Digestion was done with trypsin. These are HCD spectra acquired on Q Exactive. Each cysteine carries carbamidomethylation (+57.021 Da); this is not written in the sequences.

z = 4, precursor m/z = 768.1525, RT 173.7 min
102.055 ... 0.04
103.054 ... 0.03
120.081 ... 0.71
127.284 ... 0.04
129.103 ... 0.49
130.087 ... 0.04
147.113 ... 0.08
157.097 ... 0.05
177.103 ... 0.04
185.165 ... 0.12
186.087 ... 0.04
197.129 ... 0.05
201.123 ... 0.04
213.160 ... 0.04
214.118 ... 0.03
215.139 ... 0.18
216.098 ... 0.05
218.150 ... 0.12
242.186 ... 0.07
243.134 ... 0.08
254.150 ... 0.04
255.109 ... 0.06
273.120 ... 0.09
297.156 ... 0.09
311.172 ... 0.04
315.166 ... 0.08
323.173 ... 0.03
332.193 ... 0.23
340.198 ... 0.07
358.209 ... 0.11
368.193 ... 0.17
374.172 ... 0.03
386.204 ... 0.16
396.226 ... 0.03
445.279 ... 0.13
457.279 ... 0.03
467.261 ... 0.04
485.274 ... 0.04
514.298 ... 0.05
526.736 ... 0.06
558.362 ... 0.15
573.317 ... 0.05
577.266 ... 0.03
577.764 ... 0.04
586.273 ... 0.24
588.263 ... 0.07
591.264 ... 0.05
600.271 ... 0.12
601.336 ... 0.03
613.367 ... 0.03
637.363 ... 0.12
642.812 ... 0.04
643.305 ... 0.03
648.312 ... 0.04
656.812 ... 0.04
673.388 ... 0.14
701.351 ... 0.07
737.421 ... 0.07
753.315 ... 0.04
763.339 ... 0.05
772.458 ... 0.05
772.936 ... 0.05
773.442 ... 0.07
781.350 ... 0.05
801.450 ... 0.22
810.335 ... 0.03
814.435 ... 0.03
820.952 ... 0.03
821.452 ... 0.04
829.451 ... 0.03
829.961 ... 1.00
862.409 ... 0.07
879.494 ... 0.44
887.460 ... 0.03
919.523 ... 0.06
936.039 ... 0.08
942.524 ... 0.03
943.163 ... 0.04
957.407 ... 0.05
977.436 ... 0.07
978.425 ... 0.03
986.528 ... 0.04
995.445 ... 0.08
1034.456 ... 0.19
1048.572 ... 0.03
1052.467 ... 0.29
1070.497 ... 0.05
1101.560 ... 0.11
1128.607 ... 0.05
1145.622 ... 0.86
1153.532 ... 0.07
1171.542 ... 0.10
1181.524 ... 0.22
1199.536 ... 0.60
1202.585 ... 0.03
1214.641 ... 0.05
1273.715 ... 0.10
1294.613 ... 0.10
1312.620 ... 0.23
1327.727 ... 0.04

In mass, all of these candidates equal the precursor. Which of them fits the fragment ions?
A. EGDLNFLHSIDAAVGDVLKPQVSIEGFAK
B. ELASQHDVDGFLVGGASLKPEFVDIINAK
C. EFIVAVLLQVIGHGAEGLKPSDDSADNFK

The answer is B.

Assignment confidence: 99%
Matched peaks: a1 102.055, imm F 120.081, y1-H2O 129.103, y1-NH3 130.087, y1 147.113, internal-VG 157.097, internal-LV-CO 185.165, internal-NA 186.087, y2-NH3 201.123, internal-LV 213.160, internal-VGG 214.118, a2 215.139, internal-SQ 216.098, y2 218.150, internal-LK 242.186, b2 243.134, internal-GGAS 273.120, y3-NH3 315.166, y3 332.193, internal-PEF 374.172, y4 445.279, b10^2 526.736, y5 558.362, y10^2 573.317, internal-PEFVD 588.263, b11-H2O^2 591.264, b11^2 600.271, y11^2 637.363, b6-H2O 648.312, b12^2 656.812, y6 673.388, internal-PEFVDI 701.351, y13^2 737.421, b7-H2O 763.339, y7 772.458, y14^2 772.936, y14^2 13C 773.442, b7 781.350, y15^2 801.450, y16-H2O^2 820.952, y16-NH3^2 821.452, y16^2 829.961, b8-H2O 862.409, y17^2 879.494, y8 919.523, y18^2 936.039, y27^3 943.163, b9-H2O 977.436, b9-NH3 978.425, b9 995.445, b10-H2O 1034.456, y9 1048.572, b10 1052.467, y10 1145.622, a11 1171.542, b11-H2O 1181.524, b11 1199.536, y11 1273.715, b12-H2O 1294.613, b12 1312.620